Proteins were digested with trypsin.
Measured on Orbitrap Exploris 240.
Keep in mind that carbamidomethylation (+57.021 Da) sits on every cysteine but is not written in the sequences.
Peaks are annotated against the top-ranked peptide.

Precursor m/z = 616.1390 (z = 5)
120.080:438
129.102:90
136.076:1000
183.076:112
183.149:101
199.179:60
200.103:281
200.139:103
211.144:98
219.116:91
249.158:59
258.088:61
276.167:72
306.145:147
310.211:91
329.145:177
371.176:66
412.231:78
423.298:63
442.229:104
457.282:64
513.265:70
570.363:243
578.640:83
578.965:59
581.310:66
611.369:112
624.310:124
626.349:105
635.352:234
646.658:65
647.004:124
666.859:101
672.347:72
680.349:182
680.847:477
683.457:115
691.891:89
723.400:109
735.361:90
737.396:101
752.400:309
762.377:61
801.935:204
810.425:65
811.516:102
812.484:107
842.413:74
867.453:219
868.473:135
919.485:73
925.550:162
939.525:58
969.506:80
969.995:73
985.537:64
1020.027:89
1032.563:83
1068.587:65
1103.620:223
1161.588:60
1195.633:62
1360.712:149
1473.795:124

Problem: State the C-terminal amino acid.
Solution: Lysine (K).

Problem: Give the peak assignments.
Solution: 412.231 -> y4, 611.369 -> y6 +AK, 939.525 -> y10, 1068.587 -> y11 +E, 752.400 -> y15 2+, 801.935 -> y16 2+ +V, 867.453 -> y17 2+ +M, 578.640 -> y17 3+, 969.506 -> y19 2+ +GF, 646.658 -> y19 3+, 1020.027 -> y20 2+ +T, 680.349 -> y20 3+, 211.144 -> b2 +IP, 423.298 -> b4 +LV, 570.363 -> b5 +F, 683.457 -> b6 +L, 811.516 -> b7 +Q, 925.550 -> b8 +N, 129.102 -> y1-H2O, 200.139 -> y2-H2O, 1473.795 -> y28-NH3 2+, 183.149 -> a2, 306.145 -> int. TGF, 310.211 -> int. PLV, 457.282 -> int. PLVF, 120.080 -> imm F, 136.076 -> imm Y

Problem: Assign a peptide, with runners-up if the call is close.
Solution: IPLVFLQNITGFMVGSKYEASGIAKHGAK
Assignment confidence: almost certain, 99%